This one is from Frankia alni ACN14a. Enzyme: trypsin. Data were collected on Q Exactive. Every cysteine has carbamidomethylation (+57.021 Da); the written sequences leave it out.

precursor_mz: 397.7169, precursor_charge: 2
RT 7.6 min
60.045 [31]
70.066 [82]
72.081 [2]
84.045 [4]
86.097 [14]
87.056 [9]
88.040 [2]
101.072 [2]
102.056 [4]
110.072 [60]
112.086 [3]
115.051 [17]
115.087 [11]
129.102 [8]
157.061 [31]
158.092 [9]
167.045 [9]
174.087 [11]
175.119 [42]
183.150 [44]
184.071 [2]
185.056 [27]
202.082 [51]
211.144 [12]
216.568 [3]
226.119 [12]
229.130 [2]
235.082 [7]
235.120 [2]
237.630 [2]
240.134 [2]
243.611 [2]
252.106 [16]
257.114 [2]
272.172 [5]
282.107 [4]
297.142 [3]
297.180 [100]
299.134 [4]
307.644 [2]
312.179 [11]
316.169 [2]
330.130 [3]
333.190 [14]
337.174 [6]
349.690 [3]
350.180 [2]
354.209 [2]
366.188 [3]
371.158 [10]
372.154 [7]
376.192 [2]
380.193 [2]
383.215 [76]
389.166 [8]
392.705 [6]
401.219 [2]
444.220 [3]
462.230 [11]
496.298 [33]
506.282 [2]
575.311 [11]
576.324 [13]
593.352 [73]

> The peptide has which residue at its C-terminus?
Residue: arginine (R).

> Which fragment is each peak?
175.119 -> y1; 312.179 -> y2; 383.215 -> y3; 496.298 -> y4; 593.352 -> y5; 297.180 -> y5²⁺; 202.082 -> b2; 299.134 -> b3; 158.092 -> y1-NH3; 366.188 -> y3-NH3; 576.324 -> y5-NH3; 184.071 -> b2-H2O; 185.056 -> b2-NH3; 282.107 -> b3-NH3; 60.045 -> a1; 174.087 -> a2; 183.150 -> int(PI-CO); 211.144 -> int(PI); 70.066 -> imm P; 86.097 -> imm L/I; 87.056 -> imm N; 110.072 -> imm H; 112.086 -> imm R-NH3

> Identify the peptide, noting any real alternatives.
SNPIAHR
ID confidence: 0.99
Further peaks fit a co-eluting peptide: NHHPQLESAR [z=3] - 333.190 -> y3; 389.166 -> b3; 462.230 -> y4; 575.311 -> y5